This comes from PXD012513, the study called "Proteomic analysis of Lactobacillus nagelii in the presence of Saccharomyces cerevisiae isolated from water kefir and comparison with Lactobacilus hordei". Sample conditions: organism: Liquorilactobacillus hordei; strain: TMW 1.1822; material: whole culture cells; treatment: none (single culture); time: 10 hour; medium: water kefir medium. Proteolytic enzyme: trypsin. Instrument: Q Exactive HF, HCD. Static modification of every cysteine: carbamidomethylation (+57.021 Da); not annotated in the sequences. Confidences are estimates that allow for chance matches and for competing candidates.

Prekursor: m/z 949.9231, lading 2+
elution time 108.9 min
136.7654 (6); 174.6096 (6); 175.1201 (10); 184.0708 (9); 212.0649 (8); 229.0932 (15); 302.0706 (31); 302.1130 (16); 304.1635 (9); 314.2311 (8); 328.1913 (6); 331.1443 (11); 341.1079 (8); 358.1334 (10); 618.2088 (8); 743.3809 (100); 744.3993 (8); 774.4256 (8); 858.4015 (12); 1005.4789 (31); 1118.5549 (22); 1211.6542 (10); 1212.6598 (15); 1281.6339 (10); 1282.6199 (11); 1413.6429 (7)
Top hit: NNEEMYLFDPWGVER (confidence 99%)
Mods: none
Molecular formula: C85H119N21O27S
Matched intensity: 62%
Backbone bonds with an ion: 9 of 14
Marked peaks:
136.7654 (6) "?"; 174.6096 (6) "?"; 175.1201 (10) "y1"; 184.0708 (9) "?"; 212.0649 (8) "b2-NH3"; 229.0932 (15) "b2"; 302.0706 (31) "?"; 302.1130 (16) "?"; 304.1635 (9) "y2"; 314.2311 (8) "?"; 328.1913 (6) "?"; 331.1443 (11) "?"; 341.1079 (8) "b3-NH3"; 358.1334 (10) "b3"; 618.2088 (8) "b5"; 743.3809 (100) "y6"; 744.3993 (8) "?"; 774.4256 (8) "?"; 858.4015 (12) "y7"; 1005.4789 (31) "y8"; 1118.5549 (22) "y9"; 1211.6542 (10) "?"; 1212.6598 (15) "?"; 1281.6339 (10) "y10"; 1282.6199 (11) "?"; 1413.6429 (7) "?"